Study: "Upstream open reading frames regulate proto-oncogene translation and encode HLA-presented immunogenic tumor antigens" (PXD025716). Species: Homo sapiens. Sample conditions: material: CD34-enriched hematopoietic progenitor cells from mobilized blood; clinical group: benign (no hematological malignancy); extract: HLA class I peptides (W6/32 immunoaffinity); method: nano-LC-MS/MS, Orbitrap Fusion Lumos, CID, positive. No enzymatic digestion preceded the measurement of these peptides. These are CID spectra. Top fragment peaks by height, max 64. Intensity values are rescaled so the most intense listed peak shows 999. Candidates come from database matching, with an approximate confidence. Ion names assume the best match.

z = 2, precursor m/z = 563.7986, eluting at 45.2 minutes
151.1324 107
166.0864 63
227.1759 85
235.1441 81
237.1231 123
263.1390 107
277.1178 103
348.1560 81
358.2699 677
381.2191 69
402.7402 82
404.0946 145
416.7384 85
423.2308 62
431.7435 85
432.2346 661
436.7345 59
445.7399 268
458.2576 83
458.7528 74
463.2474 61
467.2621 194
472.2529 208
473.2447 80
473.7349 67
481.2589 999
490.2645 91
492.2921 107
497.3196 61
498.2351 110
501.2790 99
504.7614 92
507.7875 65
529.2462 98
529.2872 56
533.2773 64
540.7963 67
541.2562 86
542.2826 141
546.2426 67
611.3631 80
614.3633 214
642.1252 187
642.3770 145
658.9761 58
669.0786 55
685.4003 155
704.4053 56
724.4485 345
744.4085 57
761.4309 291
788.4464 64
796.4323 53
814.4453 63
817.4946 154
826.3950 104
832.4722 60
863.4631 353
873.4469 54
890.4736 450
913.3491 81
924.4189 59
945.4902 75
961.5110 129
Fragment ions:
166.0864	y1
237.1231	y2
501.2790	b4
614.3633	b5
761.4309	b6
381.2191	b6²⁺
890.4736	b7
445.7399	b7²⁺
961.5110	b8
481.2589	b8²⁺
348.1560	y3-H2O
744.4085	b6-NH3
873.4469	b7-NH3
436.7345	b7-H2O²⁺
472.2529	b8-H2O²⁺
458.2576	int(KSEL)
Candidate peptides: {"RKSELFEAF": 0.70, "KRSELFEAF": 0.20}
Observed mass: 1125.583 Da